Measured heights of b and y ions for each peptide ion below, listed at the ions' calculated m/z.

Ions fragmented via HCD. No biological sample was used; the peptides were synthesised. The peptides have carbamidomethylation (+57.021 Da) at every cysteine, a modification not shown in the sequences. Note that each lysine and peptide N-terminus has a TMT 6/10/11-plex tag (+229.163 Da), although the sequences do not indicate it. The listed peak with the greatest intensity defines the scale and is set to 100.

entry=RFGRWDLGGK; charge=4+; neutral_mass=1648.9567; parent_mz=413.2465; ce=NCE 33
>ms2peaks
m=349.861;h=100 b6+++
m=490.319;h=45 y3
m=603.403;h=26 y4
m=433.297;h=21 y2
m=376.276;h=19 y1
m=524.288;h=8 b6++
m=217.152;h=5 y2++
m=373.735;h=5 b4++
m=193.639;h=4 b1++
m=632.854;h=4 y9++
m=637.851;h=4 b9++
m=249.492;h=3 b4+++
m=188.642;h=2 y1++
m=245.663;h=2 y3++
m=311.519;h=2 b5+++
m=387.556;h=2 b7+++
m=559.319;h=2 y8++
m=609.341;h=2 b8++
m=718.430;h=2 y5

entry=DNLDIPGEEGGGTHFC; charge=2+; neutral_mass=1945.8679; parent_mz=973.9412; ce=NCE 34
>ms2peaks
m=687.351;h=100 b4
m=800.435;h=43 b5
m=463.176;h=18 y3
m=345.197;h=17 b1
m=459.240;h=12 b2
m=326.117;h=10 y2
m=572.324;h=9 b3
m=1147.447;h=8 y11
m=179.048;h=7 y1
m=735.288;h=5 y7
m=811.386;h=5 b14++
m=1083.552;h=4 b8
m=1484.707;h=4 b13
m=1212.595;h=3 b9
m=564.224;h=2 y4
m=621.245;h=2 y5
m=678.266;h=2 y6
m=864.331;h=2 y8
m=884.921;h=2 b15++
m=954.509;h=2 b7
m=1260.531;h=2 y12
m=1383.659;h=2 b12
m=897.488;h=1 b6
m=1050.395;h=1 y10
m=1326.637;h=1 b11

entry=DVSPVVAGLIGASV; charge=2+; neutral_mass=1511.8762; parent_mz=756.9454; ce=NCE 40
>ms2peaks
m=727.419;h=100 b5
m=954.546;h=68 b8
m=531.298;h=32 b3
m=826.487;h=28 b6
m=444.266;h=14 b2
m=897.524;h=14 b7
m=205.118;h=13 y2
m=1067.630;h=10 b9
m=345.197;h=9 b1
m=628.350;h=4 b4
m=118.086;h=2 y1
m=446.261;h=1 y5

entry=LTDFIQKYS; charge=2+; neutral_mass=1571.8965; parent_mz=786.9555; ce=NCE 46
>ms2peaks
m=559.329;h=100 b3
m=706.397;h=28 b4
m=343.254;h=27 b1
m=444.302;h=10 b2
m=819.481;h=9 b5
m=626.371;h=7 y3
m=754.430;h=5 y4
m=947.540;h=5 b6
m=867.514;h=2 y5
m=1014.582;h=2 y6

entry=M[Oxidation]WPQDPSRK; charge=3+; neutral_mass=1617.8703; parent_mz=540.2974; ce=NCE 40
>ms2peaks
m=358.734;h=100 y4++
m=376.276;h=15 y1
m=528.804;h=7 y7++
m=621.843;h=5 y8++
m=377.206;h=4 b1
m=716.462;h=4 y4
m=1056.600;h=4 y7
m=563.285;h=3 b2
m=903.423;h=2 b5
m=266.692;h=1 y2++

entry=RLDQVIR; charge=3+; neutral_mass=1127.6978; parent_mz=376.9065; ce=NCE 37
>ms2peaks
m=175.119;h=100 y1
m=307.695;h=83 b3++
m=288.203;h=39 y2
m=371.724;h=35 b4++
m=515.330;h=26 y4
m=193.639;h=23 b1++
m=387.271;h=21 y3
m=614.382;h=12 b3
m=743.441;h=11 y6
m=372.224;h=10 y6++
m=630.357;h=9 y5
m=386.271;h=5 b1
m=477.800;h=5 b6++

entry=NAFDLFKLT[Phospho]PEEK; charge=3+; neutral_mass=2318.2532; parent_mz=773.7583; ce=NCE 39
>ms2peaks
m=731.414;h=100 y4
m=677.346;h=55 b4
m=647.882;h=44 b7++
m=376.276;h=40 y1
m=505.318;h=24 y2
m=344.213;h=22 b1
m=415.250;h=18 b2
m=704.424;h=17 b8++
m=790.430;h=15 b5
m=937.498;h=15 b6
m=562.319;h=8 b3

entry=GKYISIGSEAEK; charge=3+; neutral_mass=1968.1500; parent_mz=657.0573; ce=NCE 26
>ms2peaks
m=560.860;h=100 b6++
m=697.408;h=89 b9++
m=376.276;h=81 y1
m=504.318;h=71 b5++
m=460.802;h=64 b4++
m=849.452;h=59 y6
m=632.887;h=58 b8++
m=576.355;h=55 y3
m=589.371;h=52 b7++
m=505.318;h=46 y2
m=732.927;h=40 b10++
m=797.448;h=35 b11++
m=705.398;h=24 y4
m=792.430;h=22 y5
m=1049.568;h=18 y8
m=404.260;h=15 b3++
m=962.536;h=10 y7

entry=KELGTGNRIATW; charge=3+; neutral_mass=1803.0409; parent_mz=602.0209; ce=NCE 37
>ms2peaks
m=358.739;h=100 b2++
m=205.097;h=94 y1
m=975.501;h=91 y9
m=1088.585;h=71 y10
m=306.145;h=54 y2
m=443.792;h=51 b4++
m=579.848;h=46 b7++
m=415.281;h=43 b3++
m=522.826;h=43 b6++
m=1217.627;h=40 y11
m=817.432;h=34 y7
m=494.316;h=31 b5++
m=657.898;h=29 b8++
m=918.479;h=29 y8
m=294.218;h=26 b1++
m=800.483;h=26 b11++
m=749.959;h=17 b10++
m=716.471;h=14 b2

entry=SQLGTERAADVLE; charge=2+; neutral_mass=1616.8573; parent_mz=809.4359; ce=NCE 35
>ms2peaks
m=629.833;h=100 b10++
m=679.367;h=20 b11++
m=735.909;h=20 b12++
m=445.261;h=8 b2
m=501.283;h=7 b7++
m=558.345;h=7 b3
m=773.415;h=6 y7
m=261.145;h=5 y2
m=317.202;h=5 b1
m=845.457;h=5 b6
m=1060.527;h=5 y10
m=615.366;h=4 b4
m=716.414;h=4 b5
m=148.060;h=3 y1
m=572.320;h=3 b9++
m=1173.611;h=3 y11
m=1301.670;h=3 y12
m=1258.659;h=2 b10
m=1357.727;h=2 b11

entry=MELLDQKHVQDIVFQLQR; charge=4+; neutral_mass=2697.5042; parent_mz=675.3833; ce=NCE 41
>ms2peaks
m=658.886;h=100 b7++
m=599.331;h=57 b11+++
m=603.337;h=47 b3
m=691.389;h=42 y5
m=490.253;h=38 b2
m=485.279;h=32 b8+++
m=175.119;h=31 y1
m=831.448;h=31 b5
m=790.457;h=28 y6
m=727.416;h=21 b8++
m=544.320;h=18 y4
m=903.541;h=17 y7
m=716.421;h=16 b4
m=1146.627;h=16 y9
m=1018.568;h=15 y8
m=361.211;h=13 b1
m=416.262;h=12 y3
m=560.988;h=11 b10+++
m=518.302;h=9 b9+++
m=303.178;h=8 y2
m=637.025;h=6 b12+++
m=898.492;h=6 b11++
m=959.507;h=6 b6
m=1245.695;h=4 y10
m=776.950;h=3 b9++
m=670.048;h=1 b13+++
m=840.979;h=1 b10++

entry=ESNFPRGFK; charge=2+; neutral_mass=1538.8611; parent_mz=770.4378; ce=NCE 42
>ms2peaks
m=560.288;h=100 b3
m=707.356;h=65 b4
m=359.213;h=63 b1
m=580.366;h=58 y3
m=376.276;h=47 y1
m=446.245;h=33 b2
m=591.335;h=28 y8++
m=833.519;h=23 y5
m=1181.663;h=22 y8
m=523.344;h=17 y2
m=417.263;h=11 y5++
m=960.510;h=10 b6
m=490.798;h=8 y6++
m=480.759;h=7 b6++
m=804.409;h=6 b5
m=1094.631;h=6 y7
m=547.819;h=5 y7++
m=980.588;h=5 y6

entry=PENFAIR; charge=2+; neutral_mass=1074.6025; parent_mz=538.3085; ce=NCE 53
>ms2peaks
m=175.119;h=100 y1
m=570.308;h=78 b3
m=456.266;h=52 b2
m=717.377;h=12 b4
m=288.203;h=9 y2
m=359.240;h=8 y3
m=620.352;h=6 y5
m=506.309;h=4 y4
m=327.223;h=2 b1
m=788.414;h=2 b5
m=749.394;h=1 y6